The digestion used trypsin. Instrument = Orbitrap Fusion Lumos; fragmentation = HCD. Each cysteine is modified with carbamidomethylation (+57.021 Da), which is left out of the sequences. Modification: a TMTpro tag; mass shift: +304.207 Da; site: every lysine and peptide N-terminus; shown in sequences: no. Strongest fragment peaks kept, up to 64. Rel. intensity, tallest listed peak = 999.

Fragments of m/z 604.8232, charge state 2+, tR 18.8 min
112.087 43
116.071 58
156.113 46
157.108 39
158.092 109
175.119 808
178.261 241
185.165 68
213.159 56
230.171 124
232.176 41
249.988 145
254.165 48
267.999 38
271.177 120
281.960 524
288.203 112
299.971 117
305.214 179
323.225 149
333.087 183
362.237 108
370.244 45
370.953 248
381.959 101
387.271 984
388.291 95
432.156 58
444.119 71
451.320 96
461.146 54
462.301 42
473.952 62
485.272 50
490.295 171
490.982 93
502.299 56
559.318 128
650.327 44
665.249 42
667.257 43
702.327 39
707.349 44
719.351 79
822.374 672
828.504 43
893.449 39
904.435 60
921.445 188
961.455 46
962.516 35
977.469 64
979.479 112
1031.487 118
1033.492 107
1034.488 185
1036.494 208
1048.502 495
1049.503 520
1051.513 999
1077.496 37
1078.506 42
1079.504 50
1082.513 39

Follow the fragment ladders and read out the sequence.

The precursor ion at m/z 604.8232 carries charge 2+, so its neutral mass is 1207.632 Da.

In the y series, reading runs from the C-terminus and begins at water plus a proton (19.018):
y1 175.119: +156.101 = R
y2 288.203: +113.084 = L/I
y3 387.271: +99.068 = V
y4 502.299: +115.028 = D
y5 559.318: +57.019 = G
y6 719.351: +160.033 = C(+57.02)
Subtract the last y ion from the whole peptide (MH+): 489.29 = maybe A + N, or G + Q, after taking off the terminal +304.21; order not shown

b fragments, read from the N-terminus, starting with one proton (1.007):
b1 362.237: +361.230 = G with the terminal +304.21
b2 490.295: +128.058 = Q
b3 650.327: +160.032 = C(+57.02)
b4 707.349: +57.022 = G
b5 822.374: +115.025 = D
b6 921.445: +99.071 = V
What is left from the last b ion to MH+ less water: 269.18 = maybe L/I + R; order not shown

With a calculated mass of 1207.630 Da, GQCGDVLR is the matched peptide. The mass differences alone cannot distinguish L from I.

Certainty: 99%
Fragment ions:
112.087,immonium R-NH3
157.108,y(1)-H2O
158.092,y(1)-NH3
175.119,y(1)
271.177,y(2)-NH3
288.203,y(2)
305.214,intact tag
333.087,int. CGD
362.237,b(1)
370.244,y(3)-NH3
387.271,y(3)
432.156,int. CGDV
461.146,int. QCGD
462.301,a(2)
485.272,y(4)-NH3
490.295,b(2)
502.299,y(4)
559.318,y(5)
650.327,b(3)
702.327,y(6)-NH3
707.349,b(4)
719.351,y(6)
822.374,b(5)
893.449,a(6)
921.445,b(6)